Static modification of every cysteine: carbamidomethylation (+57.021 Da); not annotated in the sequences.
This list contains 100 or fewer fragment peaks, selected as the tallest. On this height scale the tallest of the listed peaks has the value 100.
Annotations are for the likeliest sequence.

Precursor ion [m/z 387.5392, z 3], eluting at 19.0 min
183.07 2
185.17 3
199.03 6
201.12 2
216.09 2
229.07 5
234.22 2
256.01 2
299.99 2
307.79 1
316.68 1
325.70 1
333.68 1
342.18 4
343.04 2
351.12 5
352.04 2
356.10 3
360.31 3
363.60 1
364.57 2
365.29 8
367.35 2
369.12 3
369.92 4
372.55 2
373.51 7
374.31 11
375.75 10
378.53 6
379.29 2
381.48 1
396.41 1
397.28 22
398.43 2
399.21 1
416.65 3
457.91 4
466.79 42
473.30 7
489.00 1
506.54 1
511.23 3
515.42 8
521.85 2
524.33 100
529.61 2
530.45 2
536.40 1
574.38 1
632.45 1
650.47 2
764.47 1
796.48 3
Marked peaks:
y1+	185.17
y3+	397.28
y4+	511.23
y7+	796.48
y8++	466.79
y9++	524.33
b2+	229.07
b3+	365.29
y8-H2O++	457.91
y9-H2O++	515.42
a2+	201.12
y3+ isotope	398.43
Proposed peptide: IDK[+8.0142]PTSNPDR[+10.0083] (prob. 99%)
Mods: a heavy SILAC label on K3 and a heavy SILAC label on R10 | Chemical formula: C35[13C]12H79N9[15N]6O18 | Calculated mass: 1159.5952 Da | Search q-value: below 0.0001 | Protein match: Translation initiation factor IF-2 (infB, A6QGG8) | Protein positions: 318-327 | Neutral mass: 1159.596 Da | Order not shown by the fragments: P4-S6, P8-D9

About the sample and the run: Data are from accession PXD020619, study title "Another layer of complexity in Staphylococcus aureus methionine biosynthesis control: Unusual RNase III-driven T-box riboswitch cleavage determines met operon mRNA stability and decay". In terms of species, the sample is from Staphylococcus aureus subsp. aureus str. Newman. Peptides were generated by digestion with trypsin. For these spectra the fragmentation method was CID. Low-resolution MS/MS; allow 0.5 m/z on fragment masses.